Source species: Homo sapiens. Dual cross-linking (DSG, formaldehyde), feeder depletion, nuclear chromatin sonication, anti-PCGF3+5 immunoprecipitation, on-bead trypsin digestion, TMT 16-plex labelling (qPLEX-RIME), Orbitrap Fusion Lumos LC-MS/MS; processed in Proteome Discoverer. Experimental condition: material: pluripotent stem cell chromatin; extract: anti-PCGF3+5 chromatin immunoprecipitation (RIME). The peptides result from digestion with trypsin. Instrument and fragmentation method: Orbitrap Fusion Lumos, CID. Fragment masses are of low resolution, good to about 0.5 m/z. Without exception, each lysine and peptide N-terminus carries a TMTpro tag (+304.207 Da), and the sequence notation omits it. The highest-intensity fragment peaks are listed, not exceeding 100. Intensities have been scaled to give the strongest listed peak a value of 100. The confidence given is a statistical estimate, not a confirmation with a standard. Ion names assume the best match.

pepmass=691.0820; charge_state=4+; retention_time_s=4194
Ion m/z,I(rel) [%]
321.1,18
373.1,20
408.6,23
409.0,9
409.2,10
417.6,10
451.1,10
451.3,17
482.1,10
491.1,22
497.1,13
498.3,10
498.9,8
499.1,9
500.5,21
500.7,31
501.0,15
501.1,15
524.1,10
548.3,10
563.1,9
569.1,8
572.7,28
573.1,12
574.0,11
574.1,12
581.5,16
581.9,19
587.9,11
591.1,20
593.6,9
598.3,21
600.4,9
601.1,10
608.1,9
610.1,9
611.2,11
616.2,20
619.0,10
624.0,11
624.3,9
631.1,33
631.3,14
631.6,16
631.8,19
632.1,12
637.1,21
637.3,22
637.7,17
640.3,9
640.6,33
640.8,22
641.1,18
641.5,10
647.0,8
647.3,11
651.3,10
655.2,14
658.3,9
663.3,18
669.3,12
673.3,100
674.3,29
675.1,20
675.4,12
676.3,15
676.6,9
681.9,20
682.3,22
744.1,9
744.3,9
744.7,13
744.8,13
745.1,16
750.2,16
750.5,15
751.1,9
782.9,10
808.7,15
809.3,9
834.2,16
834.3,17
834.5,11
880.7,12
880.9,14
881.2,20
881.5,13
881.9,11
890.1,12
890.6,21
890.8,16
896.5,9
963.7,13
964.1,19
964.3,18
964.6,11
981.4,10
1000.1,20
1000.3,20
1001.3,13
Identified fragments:
y8	1000.3
y8 2+	500.7
y10 2+ +NM[+15.9949]	631.1
y12 2+ +IL	744.3
y13 2+ +E	808.7
y15 2+ +FY	963.7
b5	834.3
b6 +F	981.4
b12 2+	880.9
y8 13C	1001.3
Candidate: DQQSAFYEILNM[+15.9949]PN[+0.9840]LNEEQR picked at isotope +1 (prob. 40%) or DQQSAFYEILN[+0.9840]M[+15.9949]PNLN[+0.9840]EEQR (prob. 10%) or DQQSAFYEILN[+0.9840]M[+15.9949]PNLNEEQ[+0.9840]R (prob. 10%) or DQQSAFYEILN[+0.9840]M[+15.9949]PNLNEEQR picked at isotope +1 (prob. 5%)